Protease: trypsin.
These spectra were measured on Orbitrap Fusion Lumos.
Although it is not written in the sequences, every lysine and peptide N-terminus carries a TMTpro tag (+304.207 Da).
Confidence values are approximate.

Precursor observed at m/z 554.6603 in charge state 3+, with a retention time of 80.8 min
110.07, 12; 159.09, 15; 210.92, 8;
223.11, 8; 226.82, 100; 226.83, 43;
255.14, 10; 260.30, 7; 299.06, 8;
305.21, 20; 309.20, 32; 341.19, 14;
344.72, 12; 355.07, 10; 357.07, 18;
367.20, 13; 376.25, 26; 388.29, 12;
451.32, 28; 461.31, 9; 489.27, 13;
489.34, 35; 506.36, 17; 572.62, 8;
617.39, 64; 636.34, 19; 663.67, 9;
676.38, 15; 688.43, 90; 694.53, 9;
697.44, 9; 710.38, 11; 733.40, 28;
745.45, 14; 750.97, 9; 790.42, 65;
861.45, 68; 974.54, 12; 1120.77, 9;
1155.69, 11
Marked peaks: 489.27 (y4) | 636.34 (y5 +F) | 733.40 (y6 +P) | 367.20 (y6²⁺) | 790.42 (y7 +G) | 861.45 (y8 +A) | 974.54 (y9 +I) | 376.25 (b1 +A) | 489.34 (b2 +L) | 617.39 (b3 +Q) | 688.43 (b4 +A) | 1155.69 (b9-H2O) | 305.21 (cleaved tag)
Call: ALQAIAGPFSQVR [99%]
Chemical formula: C69[13C]7H125N19[15N]2O20
Monoisotopic mass: 1660.9585 Da
Share of listed intensity explained: 51%
Cleavages seen: 9 of 12
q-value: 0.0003
Order taken from the database: S10-R13